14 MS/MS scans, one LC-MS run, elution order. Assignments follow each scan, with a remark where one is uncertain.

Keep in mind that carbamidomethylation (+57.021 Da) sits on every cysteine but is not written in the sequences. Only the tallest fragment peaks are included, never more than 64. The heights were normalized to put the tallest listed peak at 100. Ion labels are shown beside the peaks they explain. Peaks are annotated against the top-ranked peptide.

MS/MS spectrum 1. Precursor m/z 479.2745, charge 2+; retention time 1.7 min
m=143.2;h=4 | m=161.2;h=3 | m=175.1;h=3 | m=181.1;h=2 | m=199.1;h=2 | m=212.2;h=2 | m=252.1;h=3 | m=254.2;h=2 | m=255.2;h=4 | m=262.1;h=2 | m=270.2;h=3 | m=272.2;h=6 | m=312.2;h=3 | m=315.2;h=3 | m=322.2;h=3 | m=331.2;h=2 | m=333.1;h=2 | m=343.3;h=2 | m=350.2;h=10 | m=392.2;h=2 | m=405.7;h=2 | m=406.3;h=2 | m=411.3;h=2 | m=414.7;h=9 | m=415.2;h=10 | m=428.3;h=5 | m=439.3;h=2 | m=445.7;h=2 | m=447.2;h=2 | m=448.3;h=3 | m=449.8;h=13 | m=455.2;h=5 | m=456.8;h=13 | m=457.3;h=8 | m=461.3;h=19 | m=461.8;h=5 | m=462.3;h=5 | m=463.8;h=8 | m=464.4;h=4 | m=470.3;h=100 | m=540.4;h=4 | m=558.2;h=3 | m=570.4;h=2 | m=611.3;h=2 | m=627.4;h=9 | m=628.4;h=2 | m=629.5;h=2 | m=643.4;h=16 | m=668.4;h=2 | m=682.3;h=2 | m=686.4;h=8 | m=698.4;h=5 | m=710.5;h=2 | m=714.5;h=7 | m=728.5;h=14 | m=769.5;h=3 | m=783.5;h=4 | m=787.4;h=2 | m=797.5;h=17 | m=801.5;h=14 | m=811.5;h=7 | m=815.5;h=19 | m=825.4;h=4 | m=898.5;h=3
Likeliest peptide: unknown

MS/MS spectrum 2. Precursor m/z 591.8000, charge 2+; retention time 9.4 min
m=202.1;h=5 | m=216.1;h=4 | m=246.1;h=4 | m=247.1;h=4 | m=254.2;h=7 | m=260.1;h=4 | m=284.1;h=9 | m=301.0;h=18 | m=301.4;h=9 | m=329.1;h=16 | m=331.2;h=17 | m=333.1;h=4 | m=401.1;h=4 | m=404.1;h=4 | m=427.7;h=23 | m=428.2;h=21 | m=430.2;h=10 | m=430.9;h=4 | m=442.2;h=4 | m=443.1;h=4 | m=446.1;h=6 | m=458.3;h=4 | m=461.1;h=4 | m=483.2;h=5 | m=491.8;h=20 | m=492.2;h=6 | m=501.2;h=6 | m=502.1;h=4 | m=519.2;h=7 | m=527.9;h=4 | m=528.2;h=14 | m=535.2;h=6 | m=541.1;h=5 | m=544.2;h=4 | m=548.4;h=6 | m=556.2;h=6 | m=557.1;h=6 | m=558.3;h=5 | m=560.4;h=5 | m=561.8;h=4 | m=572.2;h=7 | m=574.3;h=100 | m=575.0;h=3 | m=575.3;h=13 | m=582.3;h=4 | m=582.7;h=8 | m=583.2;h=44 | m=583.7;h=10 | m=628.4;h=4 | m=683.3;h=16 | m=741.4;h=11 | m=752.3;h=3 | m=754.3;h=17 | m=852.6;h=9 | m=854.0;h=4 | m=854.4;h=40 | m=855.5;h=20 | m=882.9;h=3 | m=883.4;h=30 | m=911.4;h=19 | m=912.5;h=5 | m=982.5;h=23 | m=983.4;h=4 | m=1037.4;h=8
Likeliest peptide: no peptide assigned

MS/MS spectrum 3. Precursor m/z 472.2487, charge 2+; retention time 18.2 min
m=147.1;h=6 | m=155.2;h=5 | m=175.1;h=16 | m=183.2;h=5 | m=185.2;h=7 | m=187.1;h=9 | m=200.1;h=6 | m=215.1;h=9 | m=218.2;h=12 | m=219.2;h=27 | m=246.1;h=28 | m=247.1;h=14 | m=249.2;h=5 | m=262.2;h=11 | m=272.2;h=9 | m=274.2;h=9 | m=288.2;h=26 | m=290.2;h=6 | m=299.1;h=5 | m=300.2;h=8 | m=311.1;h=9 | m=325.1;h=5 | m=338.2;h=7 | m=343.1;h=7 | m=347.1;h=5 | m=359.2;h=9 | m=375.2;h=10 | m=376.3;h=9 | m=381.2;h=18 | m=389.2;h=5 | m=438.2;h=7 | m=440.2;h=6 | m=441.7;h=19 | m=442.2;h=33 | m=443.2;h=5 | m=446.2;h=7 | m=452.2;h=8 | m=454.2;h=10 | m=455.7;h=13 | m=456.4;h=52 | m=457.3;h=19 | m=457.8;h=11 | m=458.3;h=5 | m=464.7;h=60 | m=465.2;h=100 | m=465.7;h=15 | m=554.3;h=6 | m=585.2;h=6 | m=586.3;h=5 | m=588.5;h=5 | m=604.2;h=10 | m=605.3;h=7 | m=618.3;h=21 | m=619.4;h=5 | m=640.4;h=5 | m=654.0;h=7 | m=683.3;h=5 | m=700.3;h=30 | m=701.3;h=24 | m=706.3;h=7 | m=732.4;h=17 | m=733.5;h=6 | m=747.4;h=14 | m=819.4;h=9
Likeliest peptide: unidentified

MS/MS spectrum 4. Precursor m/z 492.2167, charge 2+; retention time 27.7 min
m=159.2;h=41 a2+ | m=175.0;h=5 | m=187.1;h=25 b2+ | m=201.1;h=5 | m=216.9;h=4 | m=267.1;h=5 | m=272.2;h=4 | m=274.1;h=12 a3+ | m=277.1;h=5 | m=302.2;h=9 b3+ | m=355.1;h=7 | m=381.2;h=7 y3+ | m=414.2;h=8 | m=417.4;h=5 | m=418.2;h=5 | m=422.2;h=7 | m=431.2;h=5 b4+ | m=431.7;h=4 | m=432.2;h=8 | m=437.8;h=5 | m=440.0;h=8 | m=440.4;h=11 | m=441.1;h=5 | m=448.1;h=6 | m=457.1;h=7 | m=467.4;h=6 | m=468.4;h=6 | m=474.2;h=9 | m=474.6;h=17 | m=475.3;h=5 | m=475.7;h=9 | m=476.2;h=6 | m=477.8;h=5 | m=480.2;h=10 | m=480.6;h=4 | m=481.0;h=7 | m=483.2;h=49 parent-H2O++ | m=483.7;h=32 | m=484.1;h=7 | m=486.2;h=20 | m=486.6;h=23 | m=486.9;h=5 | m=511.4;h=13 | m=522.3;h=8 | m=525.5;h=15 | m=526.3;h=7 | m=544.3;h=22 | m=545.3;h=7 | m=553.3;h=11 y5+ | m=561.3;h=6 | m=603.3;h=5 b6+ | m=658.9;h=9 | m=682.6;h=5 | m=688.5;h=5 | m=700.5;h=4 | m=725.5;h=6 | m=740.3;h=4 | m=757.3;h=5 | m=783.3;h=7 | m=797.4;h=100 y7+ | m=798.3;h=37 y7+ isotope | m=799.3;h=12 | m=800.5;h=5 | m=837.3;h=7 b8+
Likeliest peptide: SVDEGDSFK (low, 60%)

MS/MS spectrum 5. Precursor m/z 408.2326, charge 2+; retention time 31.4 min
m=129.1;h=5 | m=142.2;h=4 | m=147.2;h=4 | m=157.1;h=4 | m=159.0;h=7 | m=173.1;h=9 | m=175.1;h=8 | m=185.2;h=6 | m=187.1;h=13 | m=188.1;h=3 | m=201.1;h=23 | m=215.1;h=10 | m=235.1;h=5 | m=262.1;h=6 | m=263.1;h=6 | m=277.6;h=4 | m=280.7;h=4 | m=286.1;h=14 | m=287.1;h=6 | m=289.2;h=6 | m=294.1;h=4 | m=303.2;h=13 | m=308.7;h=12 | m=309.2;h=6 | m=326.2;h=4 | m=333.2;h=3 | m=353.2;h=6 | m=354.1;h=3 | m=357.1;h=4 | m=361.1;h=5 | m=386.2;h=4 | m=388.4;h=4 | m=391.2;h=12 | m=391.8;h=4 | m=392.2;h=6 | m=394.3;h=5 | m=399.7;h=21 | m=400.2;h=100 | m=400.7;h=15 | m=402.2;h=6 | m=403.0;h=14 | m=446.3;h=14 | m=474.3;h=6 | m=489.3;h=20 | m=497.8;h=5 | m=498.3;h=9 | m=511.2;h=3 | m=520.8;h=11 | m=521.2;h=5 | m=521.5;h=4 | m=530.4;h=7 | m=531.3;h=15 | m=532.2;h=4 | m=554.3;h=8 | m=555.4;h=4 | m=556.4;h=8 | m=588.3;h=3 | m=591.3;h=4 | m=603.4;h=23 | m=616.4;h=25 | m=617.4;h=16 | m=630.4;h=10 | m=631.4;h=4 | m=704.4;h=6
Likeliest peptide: no reliable match

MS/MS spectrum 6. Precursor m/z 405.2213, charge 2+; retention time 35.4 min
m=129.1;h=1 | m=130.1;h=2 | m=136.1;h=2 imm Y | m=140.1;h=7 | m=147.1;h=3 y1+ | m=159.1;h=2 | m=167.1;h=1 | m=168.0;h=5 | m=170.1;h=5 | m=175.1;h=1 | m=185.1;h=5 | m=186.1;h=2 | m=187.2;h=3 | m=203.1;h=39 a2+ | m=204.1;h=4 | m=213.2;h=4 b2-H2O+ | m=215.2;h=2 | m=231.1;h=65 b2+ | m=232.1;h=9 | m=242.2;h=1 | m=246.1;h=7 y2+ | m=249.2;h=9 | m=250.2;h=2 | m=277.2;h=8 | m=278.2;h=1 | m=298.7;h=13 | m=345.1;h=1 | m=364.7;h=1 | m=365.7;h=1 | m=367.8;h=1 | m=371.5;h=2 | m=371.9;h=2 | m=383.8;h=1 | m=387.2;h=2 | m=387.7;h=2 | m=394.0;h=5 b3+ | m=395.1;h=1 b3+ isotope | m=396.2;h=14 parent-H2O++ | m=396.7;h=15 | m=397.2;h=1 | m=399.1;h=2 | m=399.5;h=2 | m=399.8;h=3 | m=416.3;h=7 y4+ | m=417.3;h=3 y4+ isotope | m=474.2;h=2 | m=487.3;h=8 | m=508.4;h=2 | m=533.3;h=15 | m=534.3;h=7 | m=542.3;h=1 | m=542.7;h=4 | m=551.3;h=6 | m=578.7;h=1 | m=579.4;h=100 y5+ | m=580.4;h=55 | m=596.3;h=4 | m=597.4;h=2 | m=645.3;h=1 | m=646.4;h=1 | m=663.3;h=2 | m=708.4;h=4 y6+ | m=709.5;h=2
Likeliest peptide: TEYGIVK (moderate, 75%)

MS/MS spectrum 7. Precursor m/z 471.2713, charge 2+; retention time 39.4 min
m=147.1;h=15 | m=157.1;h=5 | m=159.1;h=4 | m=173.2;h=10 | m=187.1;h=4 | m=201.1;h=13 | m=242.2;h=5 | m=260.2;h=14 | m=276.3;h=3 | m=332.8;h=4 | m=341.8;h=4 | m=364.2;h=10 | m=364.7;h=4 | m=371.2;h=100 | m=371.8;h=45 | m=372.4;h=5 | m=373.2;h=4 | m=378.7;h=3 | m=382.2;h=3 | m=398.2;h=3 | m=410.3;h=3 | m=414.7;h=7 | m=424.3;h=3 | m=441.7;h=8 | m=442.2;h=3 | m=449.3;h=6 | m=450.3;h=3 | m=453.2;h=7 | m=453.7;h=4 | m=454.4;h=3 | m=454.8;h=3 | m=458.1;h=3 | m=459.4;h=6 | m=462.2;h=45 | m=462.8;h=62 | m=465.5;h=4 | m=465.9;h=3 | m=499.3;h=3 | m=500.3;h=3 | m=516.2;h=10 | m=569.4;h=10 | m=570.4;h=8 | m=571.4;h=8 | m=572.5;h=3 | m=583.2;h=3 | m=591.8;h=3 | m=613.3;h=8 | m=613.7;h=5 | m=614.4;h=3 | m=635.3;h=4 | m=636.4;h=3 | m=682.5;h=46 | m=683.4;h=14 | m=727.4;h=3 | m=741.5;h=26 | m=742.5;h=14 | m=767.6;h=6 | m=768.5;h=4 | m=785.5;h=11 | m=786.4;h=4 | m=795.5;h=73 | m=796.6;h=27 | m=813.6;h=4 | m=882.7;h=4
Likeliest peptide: no peptide assigned

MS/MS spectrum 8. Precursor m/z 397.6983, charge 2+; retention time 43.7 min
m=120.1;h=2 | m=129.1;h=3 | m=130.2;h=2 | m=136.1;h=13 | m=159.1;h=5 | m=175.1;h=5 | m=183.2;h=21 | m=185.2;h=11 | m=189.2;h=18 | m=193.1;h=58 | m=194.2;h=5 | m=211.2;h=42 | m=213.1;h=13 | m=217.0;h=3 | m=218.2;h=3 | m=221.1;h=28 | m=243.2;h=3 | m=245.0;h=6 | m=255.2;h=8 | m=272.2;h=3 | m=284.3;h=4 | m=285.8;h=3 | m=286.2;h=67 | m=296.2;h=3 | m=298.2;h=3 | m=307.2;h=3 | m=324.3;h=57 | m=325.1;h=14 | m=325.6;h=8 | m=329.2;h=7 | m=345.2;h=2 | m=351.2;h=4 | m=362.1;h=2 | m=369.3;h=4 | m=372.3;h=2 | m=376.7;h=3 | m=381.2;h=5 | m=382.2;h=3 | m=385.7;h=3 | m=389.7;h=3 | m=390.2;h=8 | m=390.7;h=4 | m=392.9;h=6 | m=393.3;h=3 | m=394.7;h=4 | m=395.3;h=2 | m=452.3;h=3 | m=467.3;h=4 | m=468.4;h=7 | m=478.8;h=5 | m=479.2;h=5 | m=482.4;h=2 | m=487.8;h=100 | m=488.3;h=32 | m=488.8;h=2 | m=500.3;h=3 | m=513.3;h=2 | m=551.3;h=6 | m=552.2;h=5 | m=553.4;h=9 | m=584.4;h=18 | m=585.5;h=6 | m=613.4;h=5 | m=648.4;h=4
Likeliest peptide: unidentified

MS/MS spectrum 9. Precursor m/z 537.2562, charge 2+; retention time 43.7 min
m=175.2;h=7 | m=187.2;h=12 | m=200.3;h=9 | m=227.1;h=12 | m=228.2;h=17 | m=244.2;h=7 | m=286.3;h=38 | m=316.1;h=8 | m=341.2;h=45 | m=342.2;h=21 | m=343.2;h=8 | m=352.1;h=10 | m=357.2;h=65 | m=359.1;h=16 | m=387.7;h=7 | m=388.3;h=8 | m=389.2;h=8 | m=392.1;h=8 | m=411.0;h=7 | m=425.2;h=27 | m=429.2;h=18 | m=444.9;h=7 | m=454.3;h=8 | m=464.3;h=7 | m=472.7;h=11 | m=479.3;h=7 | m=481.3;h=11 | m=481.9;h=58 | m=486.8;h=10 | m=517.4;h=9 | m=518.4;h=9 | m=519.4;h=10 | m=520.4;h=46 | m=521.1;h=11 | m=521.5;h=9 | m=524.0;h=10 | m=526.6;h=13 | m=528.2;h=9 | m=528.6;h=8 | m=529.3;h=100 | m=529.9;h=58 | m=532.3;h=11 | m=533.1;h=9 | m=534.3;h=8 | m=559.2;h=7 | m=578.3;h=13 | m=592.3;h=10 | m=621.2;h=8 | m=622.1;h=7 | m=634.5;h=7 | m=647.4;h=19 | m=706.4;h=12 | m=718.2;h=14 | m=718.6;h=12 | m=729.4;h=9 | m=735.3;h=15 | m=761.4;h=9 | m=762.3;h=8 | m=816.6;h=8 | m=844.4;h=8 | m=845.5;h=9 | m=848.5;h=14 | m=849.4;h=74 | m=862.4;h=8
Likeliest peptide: unidentified

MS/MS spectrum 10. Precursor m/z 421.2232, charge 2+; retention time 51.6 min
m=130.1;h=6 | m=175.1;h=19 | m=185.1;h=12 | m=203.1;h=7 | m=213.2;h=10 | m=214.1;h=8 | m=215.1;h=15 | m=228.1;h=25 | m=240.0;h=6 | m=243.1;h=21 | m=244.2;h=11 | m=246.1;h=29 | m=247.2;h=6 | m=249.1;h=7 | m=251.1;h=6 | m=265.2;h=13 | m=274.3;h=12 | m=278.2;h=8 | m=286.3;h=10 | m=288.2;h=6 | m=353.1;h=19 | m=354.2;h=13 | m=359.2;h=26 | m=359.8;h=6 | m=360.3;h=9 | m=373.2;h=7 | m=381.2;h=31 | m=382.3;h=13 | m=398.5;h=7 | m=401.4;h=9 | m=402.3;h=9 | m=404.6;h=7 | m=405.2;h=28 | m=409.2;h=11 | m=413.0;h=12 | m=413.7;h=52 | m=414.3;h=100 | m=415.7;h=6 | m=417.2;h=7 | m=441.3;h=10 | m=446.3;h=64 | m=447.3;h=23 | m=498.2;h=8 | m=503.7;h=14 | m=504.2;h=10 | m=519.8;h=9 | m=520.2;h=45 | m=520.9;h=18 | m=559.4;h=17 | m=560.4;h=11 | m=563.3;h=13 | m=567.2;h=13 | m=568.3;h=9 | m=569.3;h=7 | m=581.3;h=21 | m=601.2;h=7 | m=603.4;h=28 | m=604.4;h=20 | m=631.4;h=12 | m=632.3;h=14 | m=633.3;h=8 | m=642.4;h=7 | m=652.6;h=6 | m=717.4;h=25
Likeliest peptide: unidentified

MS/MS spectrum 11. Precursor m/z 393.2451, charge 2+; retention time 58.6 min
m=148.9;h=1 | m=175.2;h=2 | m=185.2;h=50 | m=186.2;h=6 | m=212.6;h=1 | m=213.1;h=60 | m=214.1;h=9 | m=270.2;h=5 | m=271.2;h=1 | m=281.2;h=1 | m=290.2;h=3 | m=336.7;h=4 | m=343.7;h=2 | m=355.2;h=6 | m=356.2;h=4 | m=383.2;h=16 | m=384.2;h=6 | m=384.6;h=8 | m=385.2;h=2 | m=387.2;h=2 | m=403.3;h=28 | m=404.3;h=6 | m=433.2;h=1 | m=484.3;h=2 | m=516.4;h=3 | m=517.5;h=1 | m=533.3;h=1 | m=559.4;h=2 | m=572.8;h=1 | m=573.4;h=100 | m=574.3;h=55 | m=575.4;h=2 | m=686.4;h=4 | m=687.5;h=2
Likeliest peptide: unassigned

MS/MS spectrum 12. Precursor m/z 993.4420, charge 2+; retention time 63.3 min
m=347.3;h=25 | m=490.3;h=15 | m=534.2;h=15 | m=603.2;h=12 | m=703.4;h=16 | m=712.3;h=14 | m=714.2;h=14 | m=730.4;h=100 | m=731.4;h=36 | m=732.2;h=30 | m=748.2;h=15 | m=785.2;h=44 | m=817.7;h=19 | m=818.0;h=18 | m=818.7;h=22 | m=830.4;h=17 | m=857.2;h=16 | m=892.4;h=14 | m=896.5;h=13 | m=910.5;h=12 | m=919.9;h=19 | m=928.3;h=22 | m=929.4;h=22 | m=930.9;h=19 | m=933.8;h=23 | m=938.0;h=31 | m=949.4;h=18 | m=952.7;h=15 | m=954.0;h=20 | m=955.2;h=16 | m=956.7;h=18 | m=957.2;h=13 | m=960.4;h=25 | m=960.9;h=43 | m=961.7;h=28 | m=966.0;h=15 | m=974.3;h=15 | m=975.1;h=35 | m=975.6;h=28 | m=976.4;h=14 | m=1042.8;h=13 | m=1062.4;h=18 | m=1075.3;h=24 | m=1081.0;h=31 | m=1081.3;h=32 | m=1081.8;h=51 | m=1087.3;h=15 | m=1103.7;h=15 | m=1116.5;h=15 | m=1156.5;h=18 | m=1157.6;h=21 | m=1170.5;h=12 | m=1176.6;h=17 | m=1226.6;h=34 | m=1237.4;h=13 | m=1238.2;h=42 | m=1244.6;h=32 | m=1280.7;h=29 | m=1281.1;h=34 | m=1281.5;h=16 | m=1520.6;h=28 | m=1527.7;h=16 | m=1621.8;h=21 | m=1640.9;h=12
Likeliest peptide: not identified

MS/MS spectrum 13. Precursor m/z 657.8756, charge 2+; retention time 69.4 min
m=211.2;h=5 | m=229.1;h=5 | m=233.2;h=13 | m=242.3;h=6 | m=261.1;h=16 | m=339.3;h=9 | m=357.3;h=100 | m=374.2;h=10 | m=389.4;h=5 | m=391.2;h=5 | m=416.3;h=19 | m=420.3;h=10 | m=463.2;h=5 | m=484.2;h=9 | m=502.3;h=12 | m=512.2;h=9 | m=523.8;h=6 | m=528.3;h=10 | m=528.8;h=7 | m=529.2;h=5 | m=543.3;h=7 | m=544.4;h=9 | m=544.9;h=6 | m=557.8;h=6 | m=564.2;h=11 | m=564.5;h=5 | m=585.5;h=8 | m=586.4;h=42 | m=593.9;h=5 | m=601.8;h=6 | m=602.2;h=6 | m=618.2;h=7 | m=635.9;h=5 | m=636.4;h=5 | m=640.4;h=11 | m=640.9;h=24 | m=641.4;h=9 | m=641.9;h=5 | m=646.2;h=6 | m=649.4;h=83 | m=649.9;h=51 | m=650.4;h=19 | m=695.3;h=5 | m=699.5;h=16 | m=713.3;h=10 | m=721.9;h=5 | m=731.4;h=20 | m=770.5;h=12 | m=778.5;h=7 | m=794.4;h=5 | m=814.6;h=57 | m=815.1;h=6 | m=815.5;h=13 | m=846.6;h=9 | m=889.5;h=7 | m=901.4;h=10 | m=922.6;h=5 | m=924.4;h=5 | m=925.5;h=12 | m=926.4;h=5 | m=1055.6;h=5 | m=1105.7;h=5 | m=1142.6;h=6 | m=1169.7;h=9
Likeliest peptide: none found

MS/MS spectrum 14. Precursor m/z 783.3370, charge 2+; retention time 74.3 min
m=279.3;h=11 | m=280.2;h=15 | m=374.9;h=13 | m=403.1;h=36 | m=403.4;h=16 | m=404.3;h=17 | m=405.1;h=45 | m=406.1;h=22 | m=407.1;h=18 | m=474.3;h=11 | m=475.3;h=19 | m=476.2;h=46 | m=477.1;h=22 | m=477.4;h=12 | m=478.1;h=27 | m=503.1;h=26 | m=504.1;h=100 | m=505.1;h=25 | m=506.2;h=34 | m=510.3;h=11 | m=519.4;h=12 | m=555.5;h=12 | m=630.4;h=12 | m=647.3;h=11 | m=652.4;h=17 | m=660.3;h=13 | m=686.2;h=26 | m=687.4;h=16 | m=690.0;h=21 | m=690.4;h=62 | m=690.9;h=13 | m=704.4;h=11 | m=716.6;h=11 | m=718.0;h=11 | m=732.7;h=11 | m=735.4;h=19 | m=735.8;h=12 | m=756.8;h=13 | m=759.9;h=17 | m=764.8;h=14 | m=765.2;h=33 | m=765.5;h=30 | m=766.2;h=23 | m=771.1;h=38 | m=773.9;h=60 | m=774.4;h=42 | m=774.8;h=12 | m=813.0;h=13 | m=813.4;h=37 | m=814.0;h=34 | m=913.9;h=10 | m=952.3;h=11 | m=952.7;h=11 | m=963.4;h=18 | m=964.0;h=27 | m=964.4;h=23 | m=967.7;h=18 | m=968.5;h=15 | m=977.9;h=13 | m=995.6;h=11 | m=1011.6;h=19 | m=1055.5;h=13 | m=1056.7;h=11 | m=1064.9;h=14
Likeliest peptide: unassigned

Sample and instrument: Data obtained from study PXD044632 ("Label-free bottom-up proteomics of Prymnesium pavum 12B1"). The sample analysed here came from Prymnesium parvum. The sample: strain: 12B1; material: lyophilized cell pellet; extract: tryptic peptides (urea/SDS lysate). Proteolysis was carried out with trypsin. The peptide ions were fragmented by CID; the mass spectrometer was Orbitrap Fusion. Fragments were measured at unit resolution, so match them within 0.5 m/z.